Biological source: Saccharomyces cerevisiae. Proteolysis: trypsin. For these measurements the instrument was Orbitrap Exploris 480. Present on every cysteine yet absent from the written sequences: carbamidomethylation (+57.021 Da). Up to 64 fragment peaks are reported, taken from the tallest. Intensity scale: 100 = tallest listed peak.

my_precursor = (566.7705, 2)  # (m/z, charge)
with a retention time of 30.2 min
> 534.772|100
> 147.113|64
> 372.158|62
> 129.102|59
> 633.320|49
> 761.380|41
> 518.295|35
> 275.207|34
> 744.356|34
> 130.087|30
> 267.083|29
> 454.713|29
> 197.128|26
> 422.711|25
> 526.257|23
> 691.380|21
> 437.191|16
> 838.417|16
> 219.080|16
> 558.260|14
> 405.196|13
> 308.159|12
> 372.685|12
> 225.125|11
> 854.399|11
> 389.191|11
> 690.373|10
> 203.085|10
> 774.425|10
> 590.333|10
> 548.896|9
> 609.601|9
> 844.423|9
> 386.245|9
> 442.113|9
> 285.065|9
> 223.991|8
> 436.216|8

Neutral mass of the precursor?
(m/z − 1.00728) × 2 = 1131.526 Da.

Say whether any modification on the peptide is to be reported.
Yes, cyclisation to pyroglutamate on the N-terminus and oxidation on M3.

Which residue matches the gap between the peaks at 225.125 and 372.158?
Here the gap is 147.033, a match for methionine (M) with oxidation with its residue mass of 147.035.

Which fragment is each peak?
ion	m/z
y1 +K	147.113
y2 +K	275.207
y4 +NE	518.295
y5 +D	633.320
y6 +Q	761.380
y7^2 +M(+15.99)	454.713
b2 +(-17.03)-QL	225.125
b3 +M(+15.99)	372.158
y1-H2O	129.102
y1-NH3	130.087
y5-H2O^2	308.159
y6-NH3	744.356
y7-CH4SO^2	422.711
b4-CH4SO	436.216
a2	197.128
prec-CH4SO^2	534.772
prec-NH3^2	558.260

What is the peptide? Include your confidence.
(-17.03)-QLM(+15.99)QDNEKK
Conf.: 0.99

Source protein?
Mitochondrial inner membrane protein OXA1 (OXA1, P39952), residues 367 to 375.

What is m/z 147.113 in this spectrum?
The ion y1 accounts for m/z 147.113: the last residue (K), charge 1+.

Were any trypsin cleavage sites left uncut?
The enzyme failed to cut after K8, giving a count of 1.

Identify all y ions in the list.
y1, y2, y4, y5, y6 and y7.